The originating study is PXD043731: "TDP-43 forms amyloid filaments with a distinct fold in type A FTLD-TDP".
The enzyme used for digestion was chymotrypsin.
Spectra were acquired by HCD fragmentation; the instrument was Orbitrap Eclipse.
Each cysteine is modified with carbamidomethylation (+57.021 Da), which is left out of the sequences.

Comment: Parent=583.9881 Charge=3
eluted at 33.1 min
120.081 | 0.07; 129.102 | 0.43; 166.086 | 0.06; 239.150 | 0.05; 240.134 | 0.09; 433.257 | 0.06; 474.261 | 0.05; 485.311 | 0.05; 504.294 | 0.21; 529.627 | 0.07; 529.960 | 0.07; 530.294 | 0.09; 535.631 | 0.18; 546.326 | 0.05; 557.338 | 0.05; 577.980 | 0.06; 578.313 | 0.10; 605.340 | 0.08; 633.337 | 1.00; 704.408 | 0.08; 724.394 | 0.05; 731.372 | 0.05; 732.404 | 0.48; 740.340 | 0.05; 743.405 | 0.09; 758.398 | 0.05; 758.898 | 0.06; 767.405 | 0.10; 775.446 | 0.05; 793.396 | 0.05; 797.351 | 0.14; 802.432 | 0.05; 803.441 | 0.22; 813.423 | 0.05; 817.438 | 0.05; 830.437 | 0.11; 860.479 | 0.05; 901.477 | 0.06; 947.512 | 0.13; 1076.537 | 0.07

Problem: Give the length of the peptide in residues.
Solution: 16 amino acid residues.

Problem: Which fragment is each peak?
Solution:
y5	546.33
y8	860.48
y9^2+	474.26
b3	433.26
b4	504.29
b5	633.34
b6	732.40
b7	803.44
b10	1076.54
b14^2+	767.41
b14-H2O^2+	758.40
b14-NH3^2+	758.90
a5	605.34
a6	704.41
a7	775.45
precursor-H2O^3+	577.98
precursor-NH3^3+	578.31

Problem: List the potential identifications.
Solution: RYLAEVASGEKKNSVV (0.99)